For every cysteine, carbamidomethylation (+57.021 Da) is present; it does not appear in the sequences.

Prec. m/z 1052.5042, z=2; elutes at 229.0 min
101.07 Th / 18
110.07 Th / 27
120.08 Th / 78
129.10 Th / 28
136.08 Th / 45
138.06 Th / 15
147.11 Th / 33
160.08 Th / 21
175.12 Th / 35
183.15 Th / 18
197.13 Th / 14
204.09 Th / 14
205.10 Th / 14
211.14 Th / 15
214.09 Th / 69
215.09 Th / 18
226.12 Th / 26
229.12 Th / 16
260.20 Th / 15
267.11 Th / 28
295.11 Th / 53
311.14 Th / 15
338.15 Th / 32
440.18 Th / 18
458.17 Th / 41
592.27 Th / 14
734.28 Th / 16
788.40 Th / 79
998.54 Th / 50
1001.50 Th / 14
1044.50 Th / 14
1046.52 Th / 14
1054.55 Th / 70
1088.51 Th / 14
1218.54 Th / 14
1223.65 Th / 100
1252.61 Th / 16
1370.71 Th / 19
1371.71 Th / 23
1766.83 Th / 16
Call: FM(+15.99)YFEFPQPLPVCGDIK
Match probability: 99%
Formula: C100H142N20O26S2
Calculated monoisotopic mass: 2102.9846 Da
Mass error: +4.4 ppm
Matched intensity: 64%
From protein: Phosphatidylinositol 3,4,5-trisphosphate 3-phosphatase and dual-specificity protein phosphatase PTEN (PTEN, P60484)
Residues: 238-254
Protein's organism: Homo sapiens
Order not shown by the fragments: F1-M2, F4-E5, P7-Q8, P9-L10, P11-V12, C13-D15
Fragment assignments: [(101.07, "Q immonium"), (120.08, "F immonium"), (129.10, "y1-H2O+"), (136.08, "Y immonium"), (147.11, "y1+"), (183.15, "int PL-CO"), (197.13, "int PV"), (211.14, "int PL"), (226.12, "int PQ"), (229.12, "int DI"), (260.20, "y2+"), (295.11, "b2+"), (311.14, "int YF"), (440.18, "int YFE"), (458.17, "b3+"), (592.27, "y5+"), (734.28, "b5+"), (788.40, "y7+"), (998.54, "y9+"), (1223.65, "y11+"), (1252.61, "b10-CH4SO+"), (1370.71, "y12+"), (1371.71, "y12+ 13C")]

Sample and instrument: Organism(s): Homo sapiens. Experimental condition: material: cells; extract: HLA class I bound peptides (immunoprecipitation); fraction: SCX fraction 2. Fragmentation type: HCD.